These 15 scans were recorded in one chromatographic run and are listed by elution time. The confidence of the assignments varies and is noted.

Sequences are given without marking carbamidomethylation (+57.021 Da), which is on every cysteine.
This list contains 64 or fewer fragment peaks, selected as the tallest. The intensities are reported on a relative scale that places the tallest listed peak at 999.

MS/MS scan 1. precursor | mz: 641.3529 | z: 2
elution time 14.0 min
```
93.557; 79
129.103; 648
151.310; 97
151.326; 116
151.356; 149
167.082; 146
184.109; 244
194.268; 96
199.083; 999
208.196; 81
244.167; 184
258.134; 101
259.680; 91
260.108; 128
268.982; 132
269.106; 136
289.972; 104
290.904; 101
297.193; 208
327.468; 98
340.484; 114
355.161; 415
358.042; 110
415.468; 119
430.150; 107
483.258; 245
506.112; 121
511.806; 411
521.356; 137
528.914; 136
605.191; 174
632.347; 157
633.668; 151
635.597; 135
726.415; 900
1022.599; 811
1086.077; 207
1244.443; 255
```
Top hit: QMPAKPEQKPK
Chance of being right: 90%
PTMs: none
Monoisotopic mass: 1280.6911 Da
Share of listed intensity explained: 48%
Cleavages seen: 3 of 10
From protein: GerMN domain-containing protein (TPHV1_150047, A0A0B7GW23)
Peak annotations:
- y1-H2O, 129.103
- y2, 244.167
- b2, 260.108
- int PAK, 297.193
- int PEQ, 355.161
- int KPEQ, 483.258
- y9^2, 511.806
- precursor-H2O^2, 632.347
- y6, 726.415
- y9, 1022.599

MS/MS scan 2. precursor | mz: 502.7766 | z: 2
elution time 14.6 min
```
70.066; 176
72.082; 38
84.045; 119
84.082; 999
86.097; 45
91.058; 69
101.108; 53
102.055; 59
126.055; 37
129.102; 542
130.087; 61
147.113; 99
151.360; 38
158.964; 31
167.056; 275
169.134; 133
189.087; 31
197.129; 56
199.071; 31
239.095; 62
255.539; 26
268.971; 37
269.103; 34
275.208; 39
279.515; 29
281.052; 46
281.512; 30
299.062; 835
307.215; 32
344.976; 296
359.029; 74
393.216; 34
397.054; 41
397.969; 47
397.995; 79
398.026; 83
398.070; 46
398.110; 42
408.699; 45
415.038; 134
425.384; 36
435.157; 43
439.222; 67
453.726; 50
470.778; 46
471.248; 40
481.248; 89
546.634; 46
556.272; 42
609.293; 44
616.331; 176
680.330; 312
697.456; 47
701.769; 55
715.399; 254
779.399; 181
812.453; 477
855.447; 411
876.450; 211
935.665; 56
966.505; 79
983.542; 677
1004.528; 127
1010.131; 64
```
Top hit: KPVATDM(ox)VK
Chance of being right: 90%
PTMs: oxidation on M7
Monoisotopic mass: 1003.5372 Da
Share of listed intensity explained: 43%
Cleavages seen: 6 of 8
Peak annotations:
- P immonium, 70.066
- V immonium, 72.082
- K-NH3 immonium, 84.082
- a1, 101.108
- y1-H2O, 129.102
- y1-NH3, 130.087
- y1, 147.113
- b3-H2O, 307.215
- y3, 393.216
- precursor-CH4SO^2, 470.778
- y5, 609.293
- y6-CH4SO, 616.331
- y6, 680.330
- y7-CH4SO, 715.399
- y7, 779.399
- y8-CH4SO, 812.453
- y8, 876.450

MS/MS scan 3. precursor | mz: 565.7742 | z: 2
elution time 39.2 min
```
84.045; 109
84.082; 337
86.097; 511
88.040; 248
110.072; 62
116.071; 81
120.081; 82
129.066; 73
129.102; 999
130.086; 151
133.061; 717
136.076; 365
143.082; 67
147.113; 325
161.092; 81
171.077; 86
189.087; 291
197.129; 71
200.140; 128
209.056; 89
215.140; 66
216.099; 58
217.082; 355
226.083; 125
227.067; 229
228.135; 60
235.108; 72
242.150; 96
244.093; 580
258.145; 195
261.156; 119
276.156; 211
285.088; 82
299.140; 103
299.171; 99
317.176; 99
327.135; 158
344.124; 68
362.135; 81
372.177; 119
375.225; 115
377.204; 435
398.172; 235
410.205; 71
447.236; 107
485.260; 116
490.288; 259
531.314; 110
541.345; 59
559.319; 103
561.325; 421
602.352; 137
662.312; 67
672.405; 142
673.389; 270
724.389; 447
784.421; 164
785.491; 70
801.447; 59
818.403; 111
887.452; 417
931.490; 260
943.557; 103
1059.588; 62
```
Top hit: DQYYALTEK
Chance of being right: 99%
PTMs: none
Monoisotopic mass: 1129.5292 Da
Share of listed intensity explained: 58%
Cleavages seen: 7 of 8
Peak annotations:
- E-H2O immonium, 84.045
- K-NH3 immonium, 84.082
- L/I immonium, 86.097
- a1, 88.040
- y1-H2O, 129.102
- y1-NH3, 130.086
- Y immonium, 136.076
- y1, 147.113
- int LT-H2O, 197.129
- int LT, 215.140
- a2, 216.099
- b2-H2O, 226.083
- b2-NH3, 227.067
- int YA, 235.108
- b2, 244.093
- y2-H2O, 258.145
- y2, 276.156
- int YY-CO, 299.140
- int YY, 327.135
- y3, 377.204
- int YYA, 398.172
- y4, 490.288
- y5, 561.325
- y6, 724.389
- y7, 887.452
Probably co-isolated: AKLEELWNK, charge 2, m/z 565.82; its peaks: b2 200.140, y2 261.156, y3 447.236, y6 818.403, y7 931.490, y8 1059.588

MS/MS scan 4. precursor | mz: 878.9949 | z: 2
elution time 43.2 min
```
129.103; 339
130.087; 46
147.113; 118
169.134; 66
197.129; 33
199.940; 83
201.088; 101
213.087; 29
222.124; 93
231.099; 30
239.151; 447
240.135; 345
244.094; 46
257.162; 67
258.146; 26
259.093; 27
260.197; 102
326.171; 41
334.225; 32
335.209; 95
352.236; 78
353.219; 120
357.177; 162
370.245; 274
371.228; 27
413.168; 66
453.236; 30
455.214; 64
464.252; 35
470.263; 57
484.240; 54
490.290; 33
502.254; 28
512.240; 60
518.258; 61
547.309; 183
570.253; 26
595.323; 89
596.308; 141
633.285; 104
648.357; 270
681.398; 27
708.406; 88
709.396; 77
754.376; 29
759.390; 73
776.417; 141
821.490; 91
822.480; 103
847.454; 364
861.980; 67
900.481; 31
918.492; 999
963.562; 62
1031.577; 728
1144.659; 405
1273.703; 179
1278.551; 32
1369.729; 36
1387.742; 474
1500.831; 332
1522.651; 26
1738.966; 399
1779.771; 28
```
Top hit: QKINELIAAQTGTEIK
Chance of being right: 99%
PTMs: none
Monoisotopic mass: 1755.9731 Da
Share of listed intensity explained: 81%
Cleavages seen: 13 of 15
From protein: ATP-dependent Clp protease proteolytic subunit (clpP, A0A0B7GZ26)
Peak annotations:
- y1-H2O, 129.103
- y1-NH3, 130.087
- y1, 147.113
- int TE-H2O, 213.087
- int TE, 231.099
- b2-H2O, 239.151
- b2-NH3, 240.135
- int NE, 244.094
- b2, 257.162
- y2, 260.197
- b3-H2O, 352.236
- b3-NH3, 353.219
- int INE, 357.177
- b3, 370.245
- y3-H2O, 371.228
- int INEL, 470.263
- y4, 490.290
- y5, 547.309
- b5-H2O, 595.323
- b5-NH3, 596.308
- y6, 648.357
- b6-H2O, 708.406
- b6-NH3, 709.396
- y7-NH3, 759.390
- y7, 776.417
- b7-H2O, 821.490
- b7-NH3, 822.480
- y8, 847.454
- y9-H2O, 900.481
- y9, 918.492
- b9-H2O, 963.562
- y10, 1031.577
- y11, 1144.659
- y12, 1273.703
- y13-H2O, 1369.729
- y13, 1387.742
- y14, 1500.831

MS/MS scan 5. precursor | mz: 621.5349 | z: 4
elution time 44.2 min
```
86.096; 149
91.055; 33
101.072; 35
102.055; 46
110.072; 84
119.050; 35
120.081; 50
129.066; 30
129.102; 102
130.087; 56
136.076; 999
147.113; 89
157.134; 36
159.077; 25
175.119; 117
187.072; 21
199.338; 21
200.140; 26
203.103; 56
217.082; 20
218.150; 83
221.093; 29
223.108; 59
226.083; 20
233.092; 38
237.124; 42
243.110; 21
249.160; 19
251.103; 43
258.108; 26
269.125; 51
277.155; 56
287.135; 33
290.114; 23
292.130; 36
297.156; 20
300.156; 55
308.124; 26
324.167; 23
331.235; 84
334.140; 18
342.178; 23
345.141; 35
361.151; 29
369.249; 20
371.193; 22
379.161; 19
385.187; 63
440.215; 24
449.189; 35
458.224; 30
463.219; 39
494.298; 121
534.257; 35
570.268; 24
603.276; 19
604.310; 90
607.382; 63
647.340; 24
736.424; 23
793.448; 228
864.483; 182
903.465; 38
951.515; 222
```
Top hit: QNVYTYSEEEAEHFNAHSSIK
Chance of being right: 60%
Peak annotations:
- L/I immonium, 86.096
- a1, 101.072
- E immonium, 102.055
- H immonium, 110.072
- F immonium, 120.081
- y1-H2O, 129.102
- y1-NH3, 130.087
- Y immonium, 136.076
- y1, 147.113
- b2-NH3, 226.083
- b2, 243.110
- y5-H2O^2, 277.155
- b3-H2O, 324.167
- b3, 342.178
- y8, 903.465
Probably co-isolated: AGYSAGEIYLAK, charge 2, m/z 621.82; its peaks: b2 129.066, y2 218.150, b3 292.130, y3 331.235, b4 379.161, y4 494.298, y5 607.382, y6 736.424, y7 793.448, y8 864.483, y9 951.515

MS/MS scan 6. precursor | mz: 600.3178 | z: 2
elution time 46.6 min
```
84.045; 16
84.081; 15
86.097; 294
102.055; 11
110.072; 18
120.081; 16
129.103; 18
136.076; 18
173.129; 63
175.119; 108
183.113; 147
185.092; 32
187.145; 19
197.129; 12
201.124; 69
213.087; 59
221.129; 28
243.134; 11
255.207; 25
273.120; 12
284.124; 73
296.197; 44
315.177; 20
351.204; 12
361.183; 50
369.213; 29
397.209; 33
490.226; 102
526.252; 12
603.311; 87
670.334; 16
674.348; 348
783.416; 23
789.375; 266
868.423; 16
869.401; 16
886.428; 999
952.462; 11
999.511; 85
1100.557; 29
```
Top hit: VTLPDAIEADR
Chance of being right: 50%
Runners-up: VTLPDALEADR (prob. 50%)
Leucine and isoleucine cannot be told apart here.
Peak annotations, taking the likeliest candidate:
- E-H2O immonium, 84.045
- L/I immonium, 86.097
- E immonium, 102.055
- a2, 173.129
- y1, 175.119
- b2-H2O, 183.113
- int PD-CO, 185.092
- b2, 201.124
- int PD, 213.087
- int IE, 243.134
- y2-NH3, 273.120
- int PDA, 284.124
- b3-H2O, 296.197
- y3, 361.183
- int LPDA, 397.209
- y4, 490.226
- int PDAIE, 526.252
- y5, 603.311
- y6, 674.348
- y7, 789.375
- y8-H2O, 868.423
- y8-NH3, 869.401
- y8, 886.428
- y9, 999.511
- y10, 1100.557

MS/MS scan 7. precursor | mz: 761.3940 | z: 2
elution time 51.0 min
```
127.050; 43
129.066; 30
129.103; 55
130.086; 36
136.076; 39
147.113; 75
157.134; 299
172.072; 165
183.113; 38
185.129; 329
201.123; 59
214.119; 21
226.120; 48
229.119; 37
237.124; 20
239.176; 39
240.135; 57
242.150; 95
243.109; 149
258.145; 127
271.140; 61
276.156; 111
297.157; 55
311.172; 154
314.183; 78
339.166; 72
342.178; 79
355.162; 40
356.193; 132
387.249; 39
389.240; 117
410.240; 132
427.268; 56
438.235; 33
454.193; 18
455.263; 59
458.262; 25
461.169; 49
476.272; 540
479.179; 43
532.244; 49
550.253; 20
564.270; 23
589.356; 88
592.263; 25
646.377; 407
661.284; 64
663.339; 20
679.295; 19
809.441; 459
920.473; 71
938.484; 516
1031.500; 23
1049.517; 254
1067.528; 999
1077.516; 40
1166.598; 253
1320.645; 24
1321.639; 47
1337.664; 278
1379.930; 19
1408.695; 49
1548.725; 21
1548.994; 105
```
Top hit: LAGNVEEYGISLEK
Chance of being right: 99%
PTMs: none
Monoisotopic mass: 1520.7722 Da
Share of listed intensity explained: 83%
Cleavages seen: 13 of 13
Peak annotations:
- int AG, 129.066
- y1-H2O, 129.103
- y1-NH3, 130.086
- Y immonium, 136.076
- y1, 147.113
- a2, 157.134
- int GN, 172.072
- int IS-H2O, 183.113
- b2, 185.129
- int IS, 201.123
- int NV, 214.119
- int VE, 229.119
- b3, 242.150
- int AGN, 243.109
- y2-H2O, 258.145
- int GNV, 271.140
- y2, 276.156
- b4-NH3, 339.166
- int AGNV, 342.178
- b4, 356.193
- y3, 389.240
- a5, 427.268
- b5-NH3, 438.235
- b5, 455.263
- y4-H2O, 458.262
- y4, 476.272
- int EEYG, 479.179
- y5, 589.356
- y6, 646.377
- y7, 809.441
- y8-H2O, 920.473
- y8, 938.484
- y9-H2O, 1049.517
- y9, 1067.528
- y10, 1166.598
- y12-NH3, 1320.645
- y12, 1337.664
- y13, 1408.695

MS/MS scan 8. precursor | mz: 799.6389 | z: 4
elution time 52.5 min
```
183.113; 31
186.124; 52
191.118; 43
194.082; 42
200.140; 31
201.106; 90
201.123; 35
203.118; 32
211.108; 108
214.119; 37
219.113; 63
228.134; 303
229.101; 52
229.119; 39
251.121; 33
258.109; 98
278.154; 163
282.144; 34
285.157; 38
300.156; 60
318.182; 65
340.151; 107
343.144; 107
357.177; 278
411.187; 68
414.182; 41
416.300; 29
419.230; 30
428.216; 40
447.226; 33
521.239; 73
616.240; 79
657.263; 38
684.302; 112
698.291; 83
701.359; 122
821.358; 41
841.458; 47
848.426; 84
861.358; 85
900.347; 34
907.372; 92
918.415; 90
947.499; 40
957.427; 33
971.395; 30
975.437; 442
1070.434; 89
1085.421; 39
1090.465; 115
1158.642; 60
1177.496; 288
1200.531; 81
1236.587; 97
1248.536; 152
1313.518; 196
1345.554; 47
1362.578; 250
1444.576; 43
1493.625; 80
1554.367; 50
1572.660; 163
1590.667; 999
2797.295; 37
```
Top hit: NVAIVGVGSQERHPDSFCSGAADFYDKLR
Chance of being right: 60%
Peak annotations:
- a2, 186.124
- y3-NH3^2, 200.140
- b2, 214.119
- b3, 285.157
- y3, 416.300
- y6, 841.458
Probably co-isolated: RTQTVDFVSSDPNSGTVTLEIK, charge 3, m/z 798.74; its peaks: b6 701.359, b7 848.426, b8 947.499, y11 1158.642, b11 1236.587

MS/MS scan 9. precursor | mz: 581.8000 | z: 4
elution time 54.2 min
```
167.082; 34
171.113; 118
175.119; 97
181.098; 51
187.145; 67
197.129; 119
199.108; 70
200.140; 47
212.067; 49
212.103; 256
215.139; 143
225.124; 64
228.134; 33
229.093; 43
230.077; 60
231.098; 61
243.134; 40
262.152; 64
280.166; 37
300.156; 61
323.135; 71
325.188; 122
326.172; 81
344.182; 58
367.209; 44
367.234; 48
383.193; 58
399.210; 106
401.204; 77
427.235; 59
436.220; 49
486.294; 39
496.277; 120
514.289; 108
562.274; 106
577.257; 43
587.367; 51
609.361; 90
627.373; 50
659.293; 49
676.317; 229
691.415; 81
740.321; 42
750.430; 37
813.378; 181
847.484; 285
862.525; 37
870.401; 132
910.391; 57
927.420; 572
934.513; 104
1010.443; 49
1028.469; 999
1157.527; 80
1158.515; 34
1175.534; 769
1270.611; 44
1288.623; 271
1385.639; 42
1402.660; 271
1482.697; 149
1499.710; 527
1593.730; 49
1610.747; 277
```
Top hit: LTELGIPTPNLFTGGHNYHSR
Chance of being right: 98%
PTMs: none
Monoisotopic mass: 2323.1709 Da
Share of listed intensity explained: 81%
Cleavages seen: 17 of 20
From protein: Peptidase T (pepT, A0A0B7GVF1)
Peak annotations:
- int LG, 171.113
- y1, 175.119
- int PT-H2O, 181.098
- a2, 187.145
- b2-H2O, 197.129
- int PT, 199.108
- int NL-CO, 200.140
- int PN, 212.103
- b2, 215.139
- int EL-H2O, 225.124
- int NL, 228.134
- int TE, 231.098
- int EL, 243.134
- y2, 262.152
- int ELG, 300.156
- int PNL, 325.188
- b3-H2O, 326.172
- b3, 344.182
- y3, 399.210
- int TELG, 401.204
- a5, 486.294
- b5-H2O, 496.277
- b5, 514.289
- y4, 562.274
- b6-H2O, 609.361
- b6, 627.373
- y5-NH3, 659.293
- y5, 676.317
- y6, 813.378
- y7, 870.401
- y8-NH3, 910.391
- y8, 927.420
- y9, 1028.469
- y10-H2O, 1157.527
- y10-NH3, 1158.515
- y10, 1175.534
- y11-H2O, 1270.611
- y11, 1288.623
- y12-NH3, 1385.639
- y12, 1402.660
- y13-NH3, 1482.697
- y13, 1499.710
Probably co-isolated: NNSPYWLIR, charge 2, m/z 581.81; its peaks: b2 229.093, y4 587.367, y5 750.430, y6 847.484, y7 934.513

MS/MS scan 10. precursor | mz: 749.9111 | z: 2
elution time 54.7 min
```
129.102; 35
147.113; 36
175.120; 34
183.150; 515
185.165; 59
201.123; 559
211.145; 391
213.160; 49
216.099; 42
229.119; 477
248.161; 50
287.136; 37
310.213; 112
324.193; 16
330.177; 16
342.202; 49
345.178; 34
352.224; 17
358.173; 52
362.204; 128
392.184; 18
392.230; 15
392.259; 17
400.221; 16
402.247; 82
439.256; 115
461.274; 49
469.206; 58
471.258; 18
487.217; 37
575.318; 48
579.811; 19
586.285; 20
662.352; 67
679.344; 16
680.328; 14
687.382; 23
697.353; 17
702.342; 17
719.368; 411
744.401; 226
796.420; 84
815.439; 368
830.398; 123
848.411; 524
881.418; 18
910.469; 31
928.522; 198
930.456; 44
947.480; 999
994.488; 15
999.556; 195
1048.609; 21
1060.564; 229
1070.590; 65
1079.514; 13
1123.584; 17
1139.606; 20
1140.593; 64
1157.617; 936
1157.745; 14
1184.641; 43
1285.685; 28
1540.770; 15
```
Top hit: DILPIVEGSNVNTK
Chance of being right: 99%
PTMs: none
Monoisotopic mass: 1497.8039 Da
Share of listed intensity explained: 76%
Cleavages seen: 12 of 13
Peak annotations:
- y1-H2O, 129.102
- y1, 147.113
- int LP-CO, 183.150
- a2, 201.123
- int LP, 211.145
- int NT, 216.099
- b2, 229.119
- y2, 248.161
- int PIV, 310.213
- b3-H2O, 324.193
- b3, 342.202
- y3-NH3, 345.178
- int GSNV, 358.173
- y3, 362.204
- b4, 439.256
- y4, 461.274
- y5, 575.318
- y6, 662.352
- y7-NH3, 702.342
- y7, 719.368
- y8-H2O, 830.398
- y8, 848.411
- y9-NH3, 930.456
- y9, 947.480
- y10, 1060.564
- y11-H2O, 1139.606
- y11-NH3, 1140.593
- y11, 1157.617
Probably co-isolated: VLTNAAIAGAVDNLR, charge 2, m/z 749.42; its peaks: y1 175.120, b2 213.160, y3 402.247, y6 687.382, y7 744.401, y8 815.439, y9 928.522, y10 999.556, y11 1070.590, y12 1184.641, y13 1285.685

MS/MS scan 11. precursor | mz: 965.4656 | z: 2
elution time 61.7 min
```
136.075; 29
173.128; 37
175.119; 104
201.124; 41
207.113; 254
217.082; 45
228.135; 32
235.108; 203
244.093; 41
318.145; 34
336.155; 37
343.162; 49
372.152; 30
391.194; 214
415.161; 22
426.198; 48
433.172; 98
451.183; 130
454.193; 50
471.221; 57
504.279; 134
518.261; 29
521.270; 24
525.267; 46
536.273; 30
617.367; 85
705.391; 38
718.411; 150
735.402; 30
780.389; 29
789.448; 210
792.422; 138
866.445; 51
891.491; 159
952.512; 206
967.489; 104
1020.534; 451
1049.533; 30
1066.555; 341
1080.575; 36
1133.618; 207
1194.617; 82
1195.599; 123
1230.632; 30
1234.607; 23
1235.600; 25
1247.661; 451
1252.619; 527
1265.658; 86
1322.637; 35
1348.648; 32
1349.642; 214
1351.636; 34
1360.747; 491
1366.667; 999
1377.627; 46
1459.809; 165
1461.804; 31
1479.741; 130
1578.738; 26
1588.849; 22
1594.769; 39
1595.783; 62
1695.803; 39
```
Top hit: SFTDINGENYATLISER
Chance of being right: 99%
PTMs: none
Monoisotopic mass: 1928.9116 Da
Share of listed intensity explained: 60%
Cleavages seen: 14 of 16
Peak annotations:
- Y immonium, 136.075
- int IS-CO, 173.128
- y1, 175.119
- int IS, 201.124
- a2, 207.113
- int TD, 217.082
- b2, 235.108
- int EN, 244.093
- b3-H2O, 318.145
- b3, 336.155
- int DIN, 343.162
- y3, 391.194
- int NGEN, 415.161
- b4-H2O, 433.172
- b4, 451.183
- y4, 504.279
- y9-NH3^2, 525.267
- y5, 617.367
- y6, 718.411
- y7, 789.448
- y8, 952.512
- y9-NH3, 1049.533
- y9, 1066.555
- y10, 1195.599
- y11-H2O, 1234.607
- y11-NH3, 1235.600
- y11, 1252.619
- y12-H2O, 1348.648
- y12-NH3, 1349.642
- y12, 1366.667
- y13, 1479.741
- y14, 1594.769
- y14 13C, 1595.783
Probably co-isolated: VGANEVLNIEVSSATSLAR, charge 2, m/z 965.52; its peaks: b3 228.135, b5 471.221, y7 705.391, y8 792.422, y9 891.491, y10 1020.534, y11 1133.618, y12 1247.661, y13 1360.747, y14 1459.809, y15 1588.849

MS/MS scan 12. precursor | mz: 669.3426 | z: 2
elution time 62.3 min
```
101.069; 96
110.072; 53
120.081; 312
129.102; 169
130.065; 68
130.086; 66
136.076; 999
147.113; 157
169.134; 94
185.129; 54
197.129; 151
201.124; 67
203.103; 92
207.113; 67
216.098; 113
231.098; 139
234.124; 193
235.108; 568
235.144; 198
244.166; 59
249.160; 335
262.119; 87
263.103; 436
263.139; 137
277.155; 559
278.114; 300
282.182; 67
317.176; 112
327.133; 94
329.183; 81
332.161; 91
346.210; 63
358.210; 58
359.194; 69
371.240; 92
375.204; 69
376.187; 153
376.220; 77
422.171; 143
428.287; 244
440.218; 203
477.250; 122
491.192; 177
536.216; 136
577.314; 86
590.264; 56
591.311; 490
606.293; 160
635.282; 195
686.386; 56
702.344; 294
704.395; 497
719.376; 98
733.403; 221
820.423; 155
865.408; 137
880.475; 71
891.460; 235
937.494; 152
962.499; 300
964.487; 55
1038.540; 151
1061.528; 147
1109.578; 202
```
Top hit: DFIAATIEMQAK
Chance of being right: 99%
PTMs: none
Monoisotopic mass: 1336.6697 Da
Share of listed intensity explained: 30%
Cleavages seen: 9 of 11
From protein: PASTA domain protein (FUT82_08320, A0A0B7GVH5)
Peak annotations:
- F immonium, 120.081
- y1-H2O, 129.102
- y1-NH3, 130.086
- y1, 147.113
- y2-NH3, 201.124
- a2, 235.108
- b2, 263.103
- y3-NH3, 329.183
- y3, 346.210
- b3, 376.187
- y4, 477.250
- y5, 606.293
- y6-NH3, 702.344
- y6, 719.376
- y7, 820.423
- y8, 891.460
- y9, 962.499

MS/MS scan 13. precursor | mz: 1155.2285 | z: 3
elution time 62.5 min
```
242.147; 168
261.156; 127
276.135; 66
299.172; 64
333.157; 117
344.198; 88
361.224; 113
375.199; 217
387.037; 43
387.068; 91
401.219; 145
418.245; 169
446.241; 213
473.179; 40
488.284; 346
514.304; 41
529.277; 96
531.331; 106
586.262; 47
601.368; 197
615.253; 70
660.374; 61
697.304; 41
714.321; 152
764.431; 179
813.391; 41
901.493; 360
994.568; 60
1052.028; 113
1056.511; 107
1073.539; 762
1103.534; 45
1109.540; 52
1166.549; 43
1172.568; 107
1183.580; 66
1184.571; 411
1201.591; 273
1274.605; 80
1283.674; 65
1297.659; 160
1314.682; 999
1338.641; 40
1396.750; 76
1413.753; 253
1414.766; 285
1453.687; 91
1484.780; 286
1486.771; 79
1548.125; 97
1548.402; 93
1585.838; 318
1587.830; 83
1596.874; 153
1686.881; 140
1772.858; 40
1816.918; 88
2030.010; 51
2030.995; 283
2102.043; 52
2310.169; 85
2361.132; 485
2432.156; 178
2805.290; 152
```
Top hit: IGAFGLTEENAGSDAGGTETTAVLQGDHYILNGGK
Chance of being right: 98%
PTMs: none
Monoisotopic mass: 3462.6539 Da
Share of listed intensity explained: 71%
Cleavages seen: 19 of 34
From protein: Cyclohex-1-ene-1-carbonyl-CoA dehydrogenase (FUT82_13575, A0A0B7GZ80)
Peak annotations:
- b3, 242.147
- y3, 261.156
- int GAF, 276.135
- int LQG, 299.172
- int GAFG, 333.157
- y4, 375.199
- a5, 418.245
- b5, 446.241
- int GDHY, 473.179
- y5, 488.284
- y6, 601.368
- b7, 660.374
- y7, 764.431
- y8, 901.493
- y10-NH3, 1056.511
- y10, 1073.539
- b11, 1103.534
- y24-NH3^2, 1172.568
- y11-H2O, 1183.580
- y11-NH3, 1184.571
- y11, 1201.591
- y12-NH3, 1297.659
- y12, 1314.682
- y13, 1413.753
- y13 13C, 1414.766
- y14, 1484.780
- y15, 1585.838
- y16, 1686.881
- y21, 2102.043
- y24, 2361.132
- y25, 2432.156

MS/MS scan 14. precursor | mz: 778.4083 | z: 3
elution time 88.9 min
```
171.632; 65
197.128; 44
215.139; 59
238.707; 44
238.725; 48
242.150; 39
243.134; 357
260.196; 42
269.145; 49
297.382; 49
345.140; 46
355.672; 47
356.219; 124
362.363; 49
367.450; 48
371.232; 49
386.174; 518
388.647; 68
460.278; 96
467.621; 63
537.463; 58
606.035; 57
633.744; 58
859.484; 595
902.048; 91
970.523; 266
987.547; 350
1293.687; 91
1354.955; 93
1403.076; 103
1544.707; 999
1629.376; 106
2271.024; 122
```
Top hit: LELLFESEQAWQSALQEAIK
Chance of being right: 90%
PTMs: none
Monoisotopic mass: 2332.1951 Da
Share of listed intensity explained: 40%
Cleavages seen: 6 of 19
From protein: Oligopeptidase F (pepF, A0A0B7GXV6)
Peak annotations:
- a2, 215.139
- int LQ, 242.150
- b2, 243.134
- y2, 260.196
- int SEQ, 345.140
- b3, 356.219
- y4, 460.278
- y8, 859.484
- y9-NH3, 970.523
- y9, 987.547

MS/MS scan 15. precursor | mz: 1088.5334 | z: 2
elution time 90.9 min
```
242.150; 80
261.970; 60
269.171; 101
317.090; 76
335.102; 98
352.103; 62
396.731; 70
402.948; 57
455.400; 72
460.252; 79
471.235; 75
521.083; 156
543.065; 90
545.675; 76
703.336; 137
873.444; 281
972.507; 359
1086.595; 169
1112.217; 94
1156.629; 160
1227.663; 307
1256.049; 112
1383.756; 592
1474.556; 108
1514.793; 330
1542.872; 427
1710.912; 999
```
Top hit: SSCMPVMGVAAIVGLAGDVEGR
Chance of being right: 90%
PTMs: only the fixed ones
Monoisotopic mass: 2175.0486 Da
Share of listed intensity explained: 67%
Cleavages seen: 10 of 21
From protein: Chemotaxis protein CheX (cheX, A0A0B7GUY3)
Peak annotations:
- int VAA, 242.150
- b3-H2O, 317.090
- b3, 335.102
- y4, 460.252
- y7, 703.336
- y9, 873.444
- y10, 972.507
- y12, 1156.629
- y13, 1227.663
- y15, 1383.756
- y16, 1514.793
- y18, 1710.912

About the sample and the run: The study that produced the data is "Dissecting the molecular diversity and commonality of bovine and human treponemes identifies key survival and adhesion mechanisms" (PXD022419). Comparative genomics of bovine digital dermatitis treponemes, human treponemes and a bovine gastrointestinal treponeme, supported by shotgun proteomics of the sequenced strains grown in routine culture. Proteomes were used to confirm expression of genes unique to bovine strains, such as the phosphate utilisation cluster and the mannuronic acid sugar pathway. Experimental condition: organism: Treponema phagedenis; material: cell pellet. The enzyme used for digestion was trypsin. The experiment used Q Exactive as its mass spectrometer.